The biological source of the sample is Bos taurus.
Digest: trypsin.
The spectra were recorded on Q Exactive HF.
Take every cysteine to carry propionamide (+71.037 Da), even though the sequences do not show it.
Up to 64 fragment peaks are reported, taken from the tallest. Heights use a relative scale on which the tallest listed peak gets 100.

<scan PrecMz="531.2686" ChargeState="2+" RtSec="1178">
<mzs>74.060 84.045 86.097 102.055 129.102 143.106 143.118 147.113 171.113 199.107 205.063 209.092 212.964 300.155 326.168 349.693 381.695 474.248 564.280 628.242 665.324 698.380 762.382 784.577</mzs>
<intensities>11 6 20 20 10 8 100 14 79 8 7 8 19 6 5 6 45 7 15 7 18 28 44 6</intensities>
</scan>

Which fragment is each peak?
147.11 = y1 +K, 564.28 = y5, 665.32 = y6 +T, 762.38 = y7 +P, 381.70 = y7 2+, 171.11 = b2 +GI, 300.16 = b3 +E, 129.10 = y1-H2O, 698.38 = y7-CH4SO, 349.69 = y7-CH4SO 2+, 143.12 = a2, 199.11 = int(PT), 74.06 = Imm-T, 84.05 = Imm-E-H2O, 86.10 = Imm-L/I, 102.06 = Imm-E

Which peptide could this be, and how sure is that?
GIEPTGNM[+15.9949]VK (99%)

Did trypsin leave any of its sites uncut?
No missed cleavages.

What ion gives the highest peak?
At m/z 143.118 the ion is a2, which denotes the first 2 residues (GI), charge 1+, minus CO.